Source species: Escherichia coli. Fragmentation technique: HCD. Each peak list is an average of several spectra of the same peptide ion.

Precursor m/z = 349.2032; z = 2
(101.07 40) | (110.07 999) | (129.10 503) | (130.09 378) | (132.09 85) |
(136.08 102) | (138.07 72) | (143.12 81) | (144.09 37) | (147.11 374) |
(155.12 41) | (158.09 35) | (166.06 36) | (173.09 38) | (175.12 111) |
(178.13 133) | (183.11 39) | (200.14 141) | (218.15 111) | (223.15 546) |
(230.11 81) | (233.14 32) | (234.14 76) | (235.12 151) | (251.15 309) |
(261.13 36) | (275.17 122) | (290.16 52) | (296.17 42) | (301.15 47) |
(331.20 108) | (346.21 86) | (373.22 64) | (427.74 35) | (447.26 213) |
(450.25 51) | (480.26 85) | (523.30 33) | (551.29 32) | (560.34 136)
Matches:
#1 HITAGAK	99%
PTMs: none; Monoisotopic mass: 696.3919 Da; Matched intensity: 75%; Cleavages seen: 6 of 6; Protein: Glyceraldehyde-3-phosphate dehydrogenase A (gapA, P0A9B2); Protein positions: 109-115
Fragment annotation:
(101.07 40) ? | (110.07 999) imm H | (129.10 503) y1-18 | (130.09 378) y1-17 | (132.09 85) ? |
(136.08 102) ? | (138.07 72) ? | (143.12 81) ? | (144.09 37) ? | (147.11 374) y1 |
(155.12 41) ? | (158.09 35) ? | (166.06 36) ? | (173.09 38) int. TA | (175.12 111) ? |
(178.13 133) ? | (183.11 39) ? | (200.14 141) y2-18 | (218.15 111) y2 | (223.15 546) a2 |
(230.11 81) int. TAG | (233.14 32) b2-18 | (234.14 76) ? | (235.12 151) ? | (251.15 309) b2 |
(261.13 36) ? | (275.17 122) y3 | (290.16 52) ? | (296.17 42) ? | (301.15 47) int. TAGA |
(331.20 108) ? | (346.21 86) y4 | (373.22 64) ? | (427.74 35) ? | (447.26 213) y5 |
(450.25 51) ? | (480.26 85) b5 | (523.30 33) a6 | (551.29 32) b6 | (560.34 136) y6